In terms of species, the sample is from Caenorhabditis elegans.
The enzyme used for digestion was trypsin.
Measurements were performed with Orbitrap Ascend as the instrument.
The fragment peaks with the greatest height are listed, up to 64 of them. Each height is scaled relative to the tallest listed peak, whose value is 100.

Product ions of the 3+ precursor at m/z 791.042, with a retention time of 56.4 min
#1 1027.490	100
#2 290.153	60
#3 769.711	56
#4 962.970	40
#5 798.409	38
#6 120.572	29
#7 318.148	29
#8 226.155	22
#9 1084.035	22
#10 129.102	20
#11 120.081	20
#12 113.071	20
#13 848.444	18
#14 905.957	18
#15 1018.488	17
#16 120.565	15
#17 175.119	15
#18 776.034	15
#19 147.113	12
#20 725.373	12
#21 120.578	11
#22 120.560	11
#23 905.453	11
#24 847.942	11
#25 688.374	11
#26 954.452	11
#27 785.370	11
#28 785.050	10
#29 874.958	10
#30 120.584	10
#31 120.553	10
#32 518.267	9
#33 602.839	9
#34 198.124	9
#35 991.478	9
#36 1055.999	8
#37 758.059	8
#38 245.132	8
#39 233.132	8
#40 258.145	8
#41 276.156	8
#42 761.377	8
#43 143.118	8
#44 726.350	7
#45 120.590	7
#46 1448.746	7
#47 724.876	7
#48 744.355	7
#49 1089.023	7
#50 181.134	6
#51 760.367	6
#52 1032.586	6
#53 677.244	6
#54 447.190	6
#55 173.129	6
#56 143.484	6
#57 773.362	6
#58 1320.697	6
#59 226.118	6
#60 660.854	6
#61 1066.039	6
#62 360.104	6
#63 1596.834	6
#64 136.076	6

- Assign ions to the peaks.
  147.113 -> y1 | 276.156 -> y2 | 1032.586 -> y8 | 602.839 -> y10++ | 1448.746 -> y12 | 724.876 -> y12++ | 798.409 -> y13++ | 847.942 -> y14++ | 905.453 -> y15++ | 962.970 -> y16++ | 1027.490 -> y17++ | 1084.035 -> y18++ | 318.148 -> b2 | 447.190 -> b3 | 677.244 -> b5 | 129.102 -> y1-H2O | 258.145 -> y2-H2O | 954.452 -> y16-NH3++ | 1018.488 -> y17-H2O++ | 290.153 -> a2 | 769.711 -> parent-CH4SO+++ | 785.370 -> parent-NH3+++ | 360.104 -> internal EDD | 120.081 -> F immonium | 848.444 -> y14++ M+1 | 905.957 -> y15++ M+1

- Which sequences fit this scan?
    [Carbamidomethyl]-M[Oxidation]LEDDVFEDTANKIC[Carbamidomethyl]KLEK: good

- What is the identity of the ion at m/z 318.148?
  The signal at m/z 318.148 corresponds to b2, namely the first 2 residues (ML), charge 1+.

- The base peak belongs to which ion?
  m/z 1027.490 is identified as y17++, representing the last 17 residues (EDDVFEDTANKICKLEK), charge 2+.

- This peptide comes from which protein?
  Chromosome condensation protein dpy-27 (dpy-27, P48996), residues 1112 to 1130.

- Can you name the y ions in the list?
  y1, y2, y8, y10, y12, y13, y14, y15, y16, y17 and y18.